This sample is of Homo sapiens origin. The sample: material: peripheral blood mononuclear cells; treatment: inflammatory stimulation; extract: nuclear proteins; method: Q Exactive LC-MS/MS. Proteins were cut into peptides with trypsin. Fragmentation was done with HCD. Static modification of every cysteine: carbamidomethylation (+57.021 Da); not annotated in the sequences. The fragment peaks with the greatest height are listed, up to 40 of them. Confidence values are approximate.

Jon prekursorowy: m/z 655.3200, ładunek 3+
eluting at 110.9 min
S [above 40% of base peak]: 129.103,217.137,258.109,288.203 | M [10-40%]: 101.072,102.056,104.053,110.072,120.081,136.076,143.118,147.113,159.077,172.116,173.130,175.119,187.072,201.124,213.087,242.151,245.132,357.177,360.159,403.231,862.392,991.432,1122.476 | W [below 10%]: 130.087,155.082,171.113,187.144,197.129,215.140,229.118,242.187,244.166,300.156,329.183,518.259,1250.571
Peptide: MLDAAVIKMEGGTEN(+0.98)DLR
How sure: very high
Runners-up: none
PTMs: deamidation on N15
Molecular formula: C81H138N22O30S2
Calculated mass: 1962.9391 Da
Backbone bonds with an ion: 10 of 17
Organism: Homo sapiens
Neutral mass: 1962.938 Da
Explained peaks: 102.056 imm(E), 104.053 imm(M), 143.118 int(AV-CO), 159.077 int(GT), 171.113 int(AV), 175.119 y1, 187.072 int(DA), 201.124 int(LD-CO), 217.137 a2, 229.118 int(LD), 242.151 int(AAV), 242.187 int(IK), 245.132 b2, 258.109 int(DAA), 288.203 y2, 300.156 int(LDA), 357.177 int(DAAV), 360.159 b3, 403.231 y3, 518.259 y4, 862.392 y8, 991.432 y9, 1122.476 y10, 1250.571 y11